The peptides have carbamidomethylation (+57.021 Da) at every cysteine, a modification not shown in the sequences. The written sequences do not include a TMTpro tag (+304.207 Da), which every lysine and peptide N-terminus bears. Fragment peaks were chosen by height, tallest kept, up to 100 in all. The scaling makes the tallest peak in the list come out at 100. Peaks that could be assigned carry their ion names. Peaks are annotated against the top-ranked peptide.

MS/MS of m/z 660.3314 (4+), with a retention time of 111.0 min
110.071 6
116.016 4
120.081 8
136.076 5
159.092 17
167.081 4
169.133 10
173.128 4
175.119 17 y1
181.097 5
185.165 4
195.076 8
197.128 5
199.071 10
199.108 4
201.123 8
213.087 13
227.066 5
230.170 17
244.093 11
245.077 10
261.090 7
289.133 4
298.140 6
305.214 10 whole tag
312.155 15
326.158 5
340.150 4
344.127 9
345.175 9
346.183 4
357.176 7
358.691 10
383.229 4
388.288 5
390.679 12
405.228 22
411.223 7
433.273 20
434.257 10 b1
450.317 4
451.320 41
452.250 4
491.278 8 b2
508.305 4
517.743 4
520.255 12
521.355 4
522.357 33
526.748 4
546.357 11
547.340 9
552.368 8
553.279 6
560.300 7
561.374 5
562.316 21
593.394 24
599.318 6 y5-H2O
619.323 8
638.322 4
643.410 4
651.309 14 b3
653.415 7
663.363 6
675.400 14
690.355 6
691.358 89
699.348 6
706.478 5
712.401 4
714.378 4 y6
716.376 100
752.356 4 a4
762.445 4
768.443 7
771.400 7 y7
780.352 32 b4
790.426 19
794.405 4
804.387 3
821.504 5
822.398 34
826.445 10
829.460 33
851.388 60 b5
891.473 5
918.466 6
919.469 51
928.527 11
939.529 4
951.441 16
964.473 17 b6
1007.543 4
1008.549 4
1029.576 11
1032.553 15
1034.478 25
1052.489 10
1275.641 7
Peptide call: EGCEAIVDTGTSLMVGPVDEVR
Confidence: 0.90
Calculated mass: 2637.2951 Da | Error: +0.5 ppm | Backbone bonds with an ion: 9 of 21 | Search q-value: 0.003 | Protein: Cathepsin D (CTSD, P07339) | Protein positions: 288-309 | Measured neutral mass: 2637.296 Da | Residues whose order the peaks leave open: V7-V15, P17-V21
Likely interfering peptide: GAEEMETVIPVDVMR, charge 3, m/z 660.67; its peaks: y3 405.228, b2 433.273, y4 520.255, b3 562.316, y5 619.323, b4 691.358, y6 716.376, b5 822.398, y7 829.460, y8 928.527, b6 951.441, y9 1029.576, b7 1052.489

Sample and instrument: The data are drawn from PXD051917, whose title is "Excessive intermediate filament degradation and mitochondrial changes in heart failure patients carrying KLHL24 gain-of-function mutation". The sample derives from Homo sapiens. Enzymatic digestion was performed using trypsin. Spectra were recorded on Orbitrap Exploris 480 using HCD fragmentation.